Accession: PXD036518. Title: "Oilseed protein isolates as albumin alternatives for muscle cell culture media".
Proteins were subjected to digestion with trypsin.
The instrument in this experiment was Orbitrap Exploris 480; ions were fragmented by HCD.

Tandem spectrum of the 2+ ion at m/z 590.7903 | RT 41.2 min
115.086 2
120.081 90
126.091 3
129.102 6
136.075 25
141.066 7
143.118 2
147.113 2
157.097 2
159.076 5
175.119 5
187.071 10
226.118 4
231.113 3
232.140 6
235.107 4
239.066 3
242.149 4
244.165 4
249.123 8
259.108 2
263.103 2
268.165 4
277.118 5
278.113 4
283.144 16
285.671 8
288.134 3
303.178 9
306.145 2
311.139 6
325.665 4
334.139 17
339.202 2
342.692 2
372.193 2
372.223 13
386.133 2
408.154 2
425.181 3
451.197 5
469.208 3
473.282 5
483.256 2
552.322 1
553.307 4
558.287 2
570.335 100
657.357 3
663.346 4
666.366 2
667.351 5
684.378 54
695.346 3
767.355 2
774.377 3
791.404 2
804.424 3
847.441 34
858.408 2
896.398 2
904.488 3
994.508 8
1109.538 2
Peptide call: ADFYNPK(ac)AGR, probability 90%
Modifications: acetylation on K7
Calculated monoisotopic mass: 1179.5673 Da
Precursor mass error: -1.0 ppm
Intensity explained: 79%
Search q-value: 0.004
Neutral mass: 1179.566 Da
Stretches of unproven order: none
Peak annotations: 120.081 is F immonium, 126.091 is K(ac)-NH3 immonium, 136.075 is Y immonium, 143.118 is K(ac) immonium, 159.076 is a2, 175.119 is y1, 187.071 is b2, 232.140 is y2, 235.107 is DF-CO internal, 242.149 is K(ac)A internal, 263.103 is DF internal, 268.165 is PK(ac) internal, 278.113 is YN internal, 283.144 is FY-CO internal, 285.671 is y5++, 303.178 is y3, 306.145 is a3, 311.139 is FY internal, 334.139 is b3, 339.202 is PK(ac)A internal, 342.692 is y6++, 425.181 is FYN internal, 473.282 is y4, 553.307 is y5-NH3, 570.335 is y5, 667.351 is y6-NH3, 684.378 is y6, 847.441 is y7, 994.508 is y8, 1109.538 is y9